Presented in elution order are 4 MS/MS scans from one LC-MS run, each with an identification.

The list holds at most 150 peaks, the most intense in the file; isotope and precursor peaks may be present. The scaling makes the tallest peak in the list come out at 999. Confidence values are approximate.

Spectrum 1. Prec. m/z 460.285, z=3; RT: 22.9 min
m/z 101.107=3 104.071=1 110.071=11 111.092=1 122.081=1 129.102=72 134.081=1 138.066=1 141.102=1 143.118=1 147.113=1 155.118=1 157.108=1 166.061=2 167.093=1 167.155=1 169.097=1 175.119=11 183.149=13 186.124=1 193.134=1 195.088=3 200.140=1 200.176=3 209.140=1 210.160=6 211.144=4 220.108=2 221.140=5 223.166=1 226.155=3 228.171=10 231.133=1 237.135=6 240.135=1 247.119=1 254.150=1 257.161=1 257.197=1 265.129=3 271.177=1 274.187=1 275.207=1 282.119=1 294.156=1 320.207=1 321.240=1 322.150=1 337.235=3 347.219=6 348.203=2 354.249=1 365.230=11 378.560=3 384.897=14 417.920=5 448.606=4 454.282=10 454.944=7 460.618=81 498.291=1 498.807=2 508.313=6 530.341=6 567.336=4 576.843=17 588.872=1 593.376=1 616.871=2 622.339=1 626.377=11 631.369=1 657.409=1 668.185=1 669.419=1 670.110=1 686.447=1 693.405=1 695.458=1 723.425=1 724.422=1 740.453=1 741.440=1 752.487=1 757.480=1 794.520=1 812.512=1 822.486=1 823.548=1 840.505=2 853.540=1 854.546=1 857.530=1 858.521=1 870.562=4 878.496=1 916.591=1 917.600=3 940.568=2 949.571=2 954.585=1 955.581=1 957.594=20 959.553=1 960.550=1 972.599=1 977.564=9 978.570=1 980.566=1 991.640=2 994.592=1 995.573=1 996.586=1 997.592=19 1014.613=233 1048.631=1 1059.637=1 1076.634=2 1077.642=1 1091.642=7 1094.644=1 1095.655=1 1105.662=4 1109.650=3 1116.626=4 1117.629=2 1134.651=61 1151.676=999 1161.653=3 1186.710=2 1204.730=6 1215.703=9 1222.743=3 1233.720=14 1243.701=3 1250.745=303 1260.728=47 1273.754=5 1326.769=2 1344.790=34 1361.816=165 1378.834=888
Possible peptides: {"KVHGSLARAGKVR": "90%"}
PTMs: none
Molecular formula: C59H107N23O15
Calculated monoisotopic mass: 1377.8317 Da
Intensity explained: 82%
Measured neutral mass: 1377.833 Da
Order not shown by the fragments: A9-G10
Assigned peaks:
101.107  a1
110.071  imm. H
157.108  y1-H2O
167.093  internal HG-CO
175.119  y1
186.124  internal GK
193.134  y3-NH3++
195.088  internal HG
200.176  a2
209.140  internal VH-CO
210.160  b2-H2O
211.144  b2-NH3
228.171  b2
237.135  internal VH
257.161  y2-NH3
274.187  y2
282.119  internal HGS
294.156  internal VHG
337.235  a3
347.219  b3-H2O
348.203  b3-NH3
365.230  b3
454.282  p-H2O+++
498.807  y10-H2O++
530.341  y5
567.336  y11-H2O++
616.871  y12-H2O++
669.419  y6-NH3
686.447  y6
693.405  b7
740.453  y7-NH3
757.480  y7
853.540  y8-NH3
854.546  y8-NH3 isotope
870.562  y8
940.568  y9-NH3
949.571  a10
957.594  y9
959.553  b10-H2O
960.550  b10-H2O isotope
977.564  b10
978.570  b10 isotope
997.592  y10-NH3
1014.613  y10
1105.662  b11
1134.651  y11-NH3
1151.676  y11
1186.710  b12-H2O
1204.730  b12
1233.720  y12-NH3
1250.745  y12
1378.834  p

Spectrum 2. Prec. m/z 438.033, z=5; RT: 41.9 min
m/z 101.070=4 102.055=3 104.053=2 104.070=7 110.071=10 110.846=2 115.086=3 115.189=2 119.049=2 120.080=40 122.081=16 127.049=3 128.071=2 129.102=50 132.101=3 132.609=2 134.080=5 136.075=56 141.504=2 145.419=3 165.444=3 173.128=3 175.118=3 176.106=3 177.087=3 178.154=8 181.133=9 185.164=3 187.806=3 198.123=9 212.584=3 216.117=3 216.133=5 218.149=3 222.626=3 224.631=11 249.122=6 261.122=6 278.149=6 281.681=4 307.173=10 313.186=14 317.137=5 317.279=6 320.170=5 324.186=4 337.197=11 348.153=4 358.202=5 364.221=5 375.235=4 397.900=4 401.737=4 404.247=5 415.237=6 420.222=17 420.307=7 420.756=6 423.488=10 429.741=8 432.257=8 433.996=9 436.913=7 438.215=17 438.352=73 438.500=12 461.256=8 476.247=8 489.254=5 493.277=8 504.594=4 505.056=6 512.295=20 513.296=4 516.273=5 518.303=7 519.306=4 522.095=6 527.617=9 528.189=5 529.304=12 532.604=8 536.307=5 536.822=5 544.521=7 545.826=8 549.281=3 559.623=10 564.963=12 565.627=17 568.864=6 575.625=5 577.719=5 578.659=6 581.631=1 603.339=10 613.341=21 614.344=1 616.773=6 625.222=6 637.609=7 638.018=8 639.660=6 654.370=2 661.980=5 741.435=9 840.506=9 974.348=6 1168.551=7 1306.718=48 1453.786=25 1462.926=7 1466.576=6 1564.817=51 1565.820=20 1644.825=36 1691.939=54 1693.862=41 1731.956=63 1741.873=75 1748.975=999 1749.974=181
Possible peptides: {"KSPYQEFTDHLVKTHTRV": "90%"}
PTMs: none
Molecular formula: C98H152N28O29
Calculated monoisotopic mass: 2185.1280 Da
Intensity explained: 18%
Protein match: Small ribosomal subunit protein uS5 (RPS2, O18789)
Position in protein: 263-280
Species: Bos taurus
Measured neutral mass: 2185.129 Da
Order not shown by the fragments: K1-S2, Q5-E6, H10-L11, T16-V18
Assigned peaks:
101.070  imm. Q
102.055  imm. E
110.071  imm. H
120.080  imm. F
136.075  imm. Y
198.123  b2-H2O
216.133  b2
307.173  y5++
313.186  b3
364.221  y9+++
375.235  y3
420.756  y7++
476.247  b4
512.295  y4
513.296  y4 isotope
536.822  y9-H2O++
545.826  y9++
603.339  y10++
613.341  y5
614.344  y5 isotope
741.435  y6
840.506  y7
1306.718  y11
1453.786  y12
1564.817  y13-H2O
1565.820  y13-H2O isotope
1693.862  y14-NH3

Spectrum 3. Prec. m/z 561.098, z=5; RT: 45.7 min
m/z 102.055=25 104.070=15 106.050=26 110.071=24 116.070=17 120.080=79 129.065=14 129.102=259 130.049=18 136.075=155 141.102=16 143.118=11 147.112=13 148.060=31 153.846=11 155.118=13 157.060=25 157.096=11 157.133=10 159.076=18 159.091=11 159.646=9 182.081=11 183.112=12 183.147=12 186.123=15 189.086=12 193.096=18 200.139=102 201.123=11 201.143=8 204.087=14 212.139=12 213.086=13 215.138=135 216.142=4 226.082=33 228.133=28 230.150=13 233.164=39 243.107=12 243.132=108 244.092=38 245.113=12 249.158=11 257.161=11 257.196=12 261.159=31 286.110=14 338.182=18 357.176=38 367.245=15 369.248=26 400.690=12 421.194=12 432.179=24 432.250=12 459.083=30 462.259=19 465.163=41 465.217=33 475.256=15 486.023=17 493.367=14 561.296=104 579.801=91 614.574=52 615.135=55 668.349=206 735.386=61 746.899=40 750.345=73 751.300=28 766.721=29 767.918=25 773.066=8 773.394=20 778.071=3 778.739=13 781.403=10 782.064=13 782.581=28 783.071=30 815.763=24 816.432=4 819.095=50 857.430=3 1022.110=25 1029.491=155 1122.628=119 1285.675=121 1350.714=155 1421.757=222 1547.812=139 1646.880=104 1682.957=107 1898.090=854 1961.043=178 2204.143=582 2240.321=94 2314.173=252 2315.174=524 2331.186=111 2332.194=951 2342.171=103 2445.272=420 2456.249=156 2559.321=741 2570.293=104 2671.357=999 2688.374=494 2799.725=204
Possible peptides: {"IENIQNEWKVYVKKPLDREERD": "99%"}
PTMs: none
Molecular formula: C124H197N35O39
Calculated monoisotopic mass: 2800.4508 Da
Intensity explained: 60%
Protein match: FAT atypical cadherin 1 (FAT1, A0A3Q1M5W5)
Position in protein: 2969-2990
Species: Bos taurus
Measured neutral mass: 2800.454 Da
Order not shown by the fragments: N6-E7, W8-K9, P15-D22
Assigned peaks:
102.055  imm. E
136.075  imm. Y
159.091  imm. W
200.139  internal NI-CO
201.143  internal NI-CO isotope
215.138  a2
216.142  a2 isotope
226.082  internal EN-H2O
228.133  internal NI
243.107  internal QN
243.132  b2
244.092  internal EN
257.196  internal KK
357.176  b3
462.259  y11+++
735.386  y17+++
778.071  y18+++
815.763  y19+++
1029.491  y8
1285.675  y10
1547.812  y12
1646.880  y13
1961.043  y15
2204.143  y17
2314.173  y18-H2O
2315.174  y18-NH3
2332.194  y18
2445.272  y19
2559.321  y20
2671.357  y21-NH3
2688.374  y21

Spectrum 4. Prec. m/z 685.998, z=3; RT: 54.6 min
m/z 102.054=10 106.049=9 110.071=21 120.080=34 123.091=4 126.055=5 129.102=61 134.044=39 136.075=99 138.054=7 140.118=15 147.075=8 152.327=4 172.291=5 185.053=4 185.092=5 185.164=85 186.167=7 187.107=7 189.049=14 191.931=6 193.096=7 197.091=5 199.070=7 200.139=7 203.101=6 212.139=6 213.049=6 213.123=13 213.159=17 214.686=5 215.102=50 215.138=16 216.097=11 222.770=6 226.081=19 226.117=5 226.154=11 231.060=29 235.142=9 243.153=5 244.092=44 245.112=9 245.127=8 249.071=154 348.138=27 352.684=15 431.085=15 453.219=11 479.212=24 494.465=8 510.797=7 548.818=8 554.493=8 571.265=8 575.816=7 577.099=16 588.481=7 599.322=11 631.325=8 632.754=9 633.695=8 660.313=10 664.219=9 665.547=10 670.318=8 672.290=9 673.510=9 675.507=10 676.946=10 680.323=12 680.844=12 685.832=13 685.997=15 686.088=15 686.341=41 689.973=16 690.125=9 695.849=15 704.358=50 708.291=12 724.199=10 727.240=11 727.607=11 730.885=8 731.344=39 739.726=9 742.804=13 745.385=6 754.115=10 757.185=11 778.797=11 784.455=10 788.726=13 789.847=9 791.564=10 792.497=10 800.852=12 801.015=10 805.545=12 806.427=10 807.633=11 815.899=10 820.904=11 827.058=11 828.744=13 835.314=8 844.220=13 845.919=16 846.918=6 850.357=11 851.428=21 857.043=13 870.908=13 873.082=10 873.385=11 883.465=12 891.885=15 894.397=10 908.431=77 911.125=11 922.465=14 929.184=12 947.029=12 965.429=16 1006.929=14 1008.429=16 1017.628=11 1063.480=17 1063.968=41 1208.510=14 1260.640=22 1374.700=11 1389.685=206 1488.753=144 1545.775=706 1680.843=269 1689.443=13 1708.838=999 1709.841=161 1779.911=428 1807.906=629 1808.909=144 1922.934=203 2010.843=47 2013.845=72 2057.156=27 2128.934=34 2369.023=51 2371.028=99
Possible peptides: {"SRPGFGEPRYLEVGYVDD": "90%"}
PTMs: none
Molecular formula: C92H134N24O30
Calculated monoisotopic mass: 2054.9698 Da
Intensity explained: 70%
Measured neutral mass: 2054.972 Da
Order not shown by the fragments: S1-E7, P8-L11
Assigned peaks:
102.054  imm. E
120.080  imm. F
134.044  y1
136.075  imm. Y
187.107  internal VD-CO
215.102  internal VD
231.060  y2-H2O
249.071  y2
348.138  y3
680.323  p-NH3+++
685.997  p+++
731.344  b7
845.919  b15-H2O++
1260.640  b11
1389.685  b12
1488.753  b13
1545.775  b14
1680.843  a15
1708.838  b15
1709.841  b15 isotope
1779.911  a16
1807.906  b16
1808.909  b16 isotope
1922.934  b17

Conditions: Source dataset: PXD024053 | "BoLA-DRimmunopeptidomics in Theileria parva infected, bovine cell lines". The specimen is from Bos taurus. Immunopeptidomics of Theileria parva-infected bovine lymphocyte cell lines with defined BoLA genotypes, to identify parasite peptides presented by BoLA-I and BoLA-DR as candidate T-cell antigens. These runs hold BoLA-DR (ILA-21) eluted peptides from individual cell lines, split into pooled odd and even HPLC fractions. Measurement was carried out with no protease digestion.